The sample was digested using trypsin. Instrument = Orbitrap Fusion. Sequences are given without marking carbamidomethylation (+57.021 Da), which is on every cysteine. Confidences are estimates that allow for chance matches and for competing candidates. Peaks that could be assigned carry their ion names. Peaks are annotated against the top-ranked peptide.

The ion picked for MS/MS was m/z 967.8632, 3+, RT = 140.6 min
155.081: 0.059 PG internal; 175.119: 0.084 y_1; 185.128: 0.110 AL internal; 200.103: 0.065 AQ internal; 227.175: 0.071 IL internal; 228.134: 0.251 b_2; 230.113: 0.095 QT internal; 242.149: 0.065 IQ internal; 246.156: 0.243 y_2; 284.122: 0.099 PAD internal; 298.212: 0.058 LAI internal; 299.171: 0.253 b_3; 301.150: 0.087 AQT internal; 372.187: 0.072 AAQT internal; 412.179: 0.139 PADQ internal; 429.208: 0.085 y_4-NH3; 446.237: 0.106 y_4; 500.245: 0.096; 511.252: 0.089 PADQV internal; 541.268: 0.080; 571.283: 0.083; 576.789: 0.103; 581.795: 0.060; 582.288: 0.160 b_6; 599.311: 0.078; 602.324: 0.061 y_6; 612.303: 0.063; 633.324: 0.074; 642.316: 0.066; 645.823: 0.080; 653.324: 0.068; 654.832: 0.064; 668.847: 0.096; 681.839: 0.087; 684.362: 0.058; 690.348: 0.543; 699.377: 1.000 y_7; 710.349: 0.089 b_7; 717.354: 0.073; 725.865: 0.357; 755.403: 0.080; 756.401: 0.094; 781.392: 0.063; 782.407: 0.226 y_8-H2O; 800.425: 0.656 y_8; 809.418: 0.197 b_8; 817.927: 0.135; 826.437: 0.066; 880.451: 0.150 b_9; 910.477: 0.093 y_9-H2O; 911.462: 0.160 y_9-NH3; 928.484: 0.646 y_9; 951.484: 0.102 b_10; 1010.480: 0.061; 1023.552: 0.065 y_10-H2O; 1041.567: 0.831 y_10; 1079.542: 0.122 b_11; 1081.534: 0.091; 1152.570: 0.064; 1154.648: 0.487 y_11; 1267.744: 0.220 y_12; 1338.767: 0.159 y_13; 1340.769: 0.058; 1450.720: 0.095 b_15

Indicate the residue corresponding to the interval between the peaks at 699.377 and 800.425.
Delta = 101.048; match: threonine (T) (residue mass 101.048).

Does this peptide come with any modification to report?
Nope.

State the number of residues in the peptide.
29 residues long.

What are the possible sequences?
- INAPADQVAAQTQAALAILIQTPGVAEAR (near certain, 99%)

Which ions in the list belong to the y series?
y1, y2, y4, y6, y7, y8, y9, y10, y11, y12 and y13.

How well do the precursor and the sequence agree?
Theoretical m/z = 967.8646, thus error = -1.4 ppm.